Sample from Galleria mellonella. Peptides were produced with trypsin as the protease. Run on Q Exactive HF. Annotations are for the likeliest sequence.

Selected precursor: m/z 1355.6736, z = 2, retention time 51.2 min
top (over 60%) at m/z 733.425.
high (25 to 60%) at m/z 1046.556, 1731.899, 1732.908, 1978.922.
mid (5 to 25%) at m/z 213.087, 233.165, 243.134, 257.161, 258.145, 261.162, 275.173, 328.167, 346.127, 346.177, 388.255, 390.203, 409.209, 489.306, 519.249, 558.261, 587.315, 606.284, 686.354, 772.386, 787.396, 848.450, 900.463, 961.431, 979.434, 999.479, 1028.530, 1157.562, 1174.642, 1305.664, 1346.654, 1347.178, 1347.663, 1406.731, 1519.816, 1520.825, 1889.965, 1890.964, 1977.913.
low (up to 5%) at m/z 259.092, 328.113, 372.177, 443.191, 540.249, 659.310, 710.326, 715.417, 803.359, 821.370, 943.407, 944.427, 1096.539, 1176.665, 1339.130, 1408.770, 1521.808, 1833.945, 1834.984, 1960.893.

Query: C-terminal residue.
Lysine (K).

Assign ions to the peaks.
275.173	y2
388.255	y3
489.306	y4
733.425	y6
848.450	y7
1046.556	y9
1174.642	y10
1305.664	y11
1406.731	y12
1519.816	y13
1731.899	y15
1889.965	y17
1096.539	y20++
261.162	b2
390.203	b3
519.249	b4
606.284	b5
821.370	b7
979.434	b9
1977.913	b18
257.161	y2-H2O
258.145	y2-NH3
715.417	y6-H2O
1028.530	y9-H2O
803.359	b7-H2O
961.431	b9-H2O
1960.893	b18-NH3
233.165	a2
1346.654	parent-H2O++
1347.178	parent-NH3++
213.087	int. PD
243.134	int. LE
259.092	int. EE
328.113	int. EES-H2O
328.167	int. LTM-H2O
346.127	int. EES
346.177	int. LTM
372.177	int. LEE
558.261	int. PDLTM
587.315	int. PFTIQ
686.354	int. PDLTMK
1520.825	y13 isotope
1732.908	y15 isotope
1890.964	y17 isotope
1978.922	b18 isotope

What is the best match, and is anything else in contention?
1) FLEESSQGTPDLTMKPTDPFTIQK: 99%

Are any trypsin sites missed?
Zero missed sites.

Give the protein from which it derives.
Juvenile hormone-binding protein-like (LOC113509632, A0A6J1W7P3), residues 41 to 64.

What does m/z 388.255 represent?
You are looking at y3 at m/z 388.255, which corresponds to the last 3 residues (IQK), charge 1+.

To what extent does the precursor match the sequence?
The error is +4.4 ppm, given a calculated m/z of 1355.6677.